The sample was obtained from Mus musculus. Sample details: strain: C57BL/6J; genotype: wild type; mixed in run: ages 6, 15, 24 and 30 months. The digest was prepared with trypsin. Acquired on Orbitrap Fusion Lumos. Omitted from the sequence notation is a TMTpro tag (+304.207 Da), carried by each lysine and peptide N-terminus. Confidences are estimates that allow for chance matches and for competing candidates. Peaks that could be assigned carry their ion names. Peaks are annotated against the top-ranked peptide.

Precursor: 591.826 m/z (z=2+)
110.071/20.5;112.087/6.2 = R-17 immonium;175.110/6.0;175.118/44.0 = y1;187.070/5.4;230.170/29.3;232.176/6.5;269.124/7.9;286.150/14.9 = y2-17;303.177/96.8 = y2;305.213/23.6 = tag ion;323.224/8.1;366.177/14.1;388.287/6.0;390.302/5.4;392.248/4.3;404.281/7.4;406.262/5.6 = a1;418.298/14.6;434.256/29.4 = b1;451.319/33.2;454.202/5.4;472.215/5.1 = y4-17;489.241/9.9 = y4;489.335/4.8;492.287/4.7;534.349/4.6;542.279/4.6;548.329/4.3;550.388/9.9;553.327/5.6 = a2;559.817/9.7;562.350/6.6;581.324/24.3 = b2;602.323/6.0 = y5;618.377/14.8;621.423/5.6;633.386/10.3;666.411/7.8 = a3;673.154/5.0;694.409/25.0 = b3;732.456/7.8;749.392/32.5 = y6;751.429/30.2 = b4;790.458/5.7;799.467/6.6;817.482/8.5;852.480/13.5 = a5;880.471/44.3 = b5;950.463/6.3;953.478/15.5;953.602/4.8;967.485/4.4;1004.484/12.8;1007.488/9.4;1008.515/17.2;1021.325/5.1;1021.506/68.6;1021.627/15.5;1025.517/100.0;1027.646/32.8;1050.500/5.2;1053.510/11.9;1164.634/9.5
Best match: EFLGEQR - almost certain, 98%
Chemical formula: C46[13C]7H84N12[15N]2O16
Calculated monoisotopic mass: 1181.6365 Da
Backbone bonds with an ion: 6 of 6
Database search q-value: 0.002
Source protein: Striated muscle-specific serine/threonine-protein kinase (Speg, Q62407)
Location: 3235-3241
Protein's organism: Mus musculus
Residues whose order the peaks leave open: none